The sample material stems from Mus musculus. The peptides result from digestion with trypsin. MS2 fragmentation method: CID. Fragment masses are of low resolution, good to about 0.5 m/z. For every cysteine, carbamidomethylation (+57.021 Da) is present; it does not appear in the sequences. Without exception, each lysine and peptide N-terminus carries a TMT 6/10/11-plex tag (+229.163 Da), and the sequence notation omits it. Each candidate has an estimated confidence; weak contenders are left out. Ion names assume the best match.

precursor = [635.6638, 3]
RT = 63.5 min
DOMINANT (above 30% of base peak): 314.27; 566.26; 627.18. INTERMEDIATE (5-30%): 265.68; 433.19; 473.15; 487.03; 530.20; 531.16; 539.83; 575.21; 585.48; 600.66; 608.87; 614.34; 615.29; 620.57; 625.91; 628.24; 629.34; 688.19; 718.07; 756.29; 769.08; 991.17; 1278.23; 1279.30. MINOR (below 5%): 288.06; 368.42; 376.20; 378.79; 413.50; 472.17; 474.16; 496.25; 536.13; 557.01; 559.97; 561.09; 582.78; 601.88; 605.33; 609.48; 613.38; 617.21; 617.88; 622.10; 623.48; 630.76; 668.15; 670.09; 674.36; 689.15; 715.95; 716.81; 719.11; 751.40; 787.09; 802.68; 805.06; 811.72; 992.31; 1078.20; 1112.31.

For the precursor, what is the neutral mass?
The m/z less the proton mass (1.00728), all multiplied by 3, is 1903.970 Da.

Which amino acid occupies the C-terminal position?
The residue is lysine (K).

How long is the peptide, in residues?
A total of 15 residues.

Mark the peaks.
  376.20 y1
  433.19 y2
  530.20 y3
  265.68 y3++
  627.18 y4
  314.27 y4++
  756.29 y5
  559.97 b4
  718.07 b6
  805.06 b7
  991.17 b8
  496.25 b8++
  1078.20 b9
  539.83 b9++
  575.21 b10++
  1278.23 b11
  688.19 b12++
  566.26 b10-H2O++
  585.48 y9-H2O++ or y9-NH3++
  531.16 y3 isotope
  628.24 y4 isotope
  719.11 b6 isotope
  992.31 b8 isotope
  1279.30 b11 isotope

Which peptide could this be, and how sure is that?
{"GSGESASWSAEPPGK": "confident, 99%"}